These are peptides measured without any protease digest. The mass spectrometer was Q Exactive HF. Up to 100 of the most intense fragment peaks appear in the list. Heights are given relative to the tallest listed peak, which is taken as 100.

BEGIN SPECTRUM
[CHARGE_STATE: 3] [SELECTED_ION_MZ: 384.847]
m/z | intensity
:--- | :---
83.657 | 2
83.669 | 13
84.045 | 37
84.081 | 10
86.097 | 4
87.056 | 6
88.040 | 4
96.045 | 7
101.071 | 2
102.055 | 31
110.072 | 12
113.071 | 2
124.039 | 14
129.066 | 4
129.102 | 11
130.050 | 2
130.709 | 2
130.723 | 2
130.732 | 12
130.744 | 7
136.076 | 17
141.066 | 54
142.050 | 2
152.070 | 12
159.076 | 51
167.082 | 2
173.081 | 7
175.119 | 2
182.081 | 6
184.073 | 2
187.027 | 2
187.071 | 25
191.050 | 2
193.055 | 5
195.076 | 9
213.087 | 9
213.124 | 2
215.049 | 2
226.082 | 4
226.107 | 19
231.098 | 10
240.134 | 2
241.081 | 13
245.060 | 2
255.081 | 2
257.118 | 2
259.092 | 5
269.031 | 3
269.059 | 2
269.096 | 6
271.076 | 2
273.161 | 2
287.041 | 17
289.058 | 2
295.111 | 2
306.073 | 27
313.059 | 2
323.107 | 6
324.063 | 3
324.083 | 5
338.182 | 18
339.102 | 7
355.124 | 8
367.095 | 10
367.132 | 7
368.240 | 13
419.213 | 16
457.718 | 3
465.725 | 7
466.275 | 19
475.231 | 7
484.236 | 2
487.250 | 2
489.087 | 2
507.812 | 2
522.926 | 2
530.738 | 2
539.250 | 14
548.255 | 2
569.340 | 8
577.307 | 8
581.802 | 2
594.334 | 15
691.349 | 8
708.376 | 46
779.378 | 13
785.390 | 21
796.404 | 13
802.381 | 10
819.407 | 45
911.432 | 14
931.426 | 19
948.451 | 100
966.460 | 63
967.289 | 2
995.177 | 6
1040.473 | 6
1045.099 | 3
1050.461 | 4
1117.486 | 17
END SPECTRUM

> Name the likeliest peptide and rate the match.
GEEENQKRY
Probability: 99%

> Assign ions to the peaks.
- 84.045: immonium E-H2O
- 84.081: immonium K-NH3
- 87.056: immonium N
- 101.071: immonium Q
- 102.055: immonium E
- 136.076: immonium Y
- 159.076: a2
- 182.081: y1
- 187.071: b2
- 231.098: int(EE-CO)
- 241.081: int(EE-H2O)
- 259.092: int(EE)
- 338.182: y2
- 419.213: y6 2+
- 466.275: y3
- 539.250: y8-H2O 2+
- 548.255: y8 2+
- 577.307: y4-NH3
- 594.334: y4
- 691.349: y5-NH3
- 708.376: y5
- 819.407: y6-H2O
- 948.451: y7-H2O
- 966.460: y7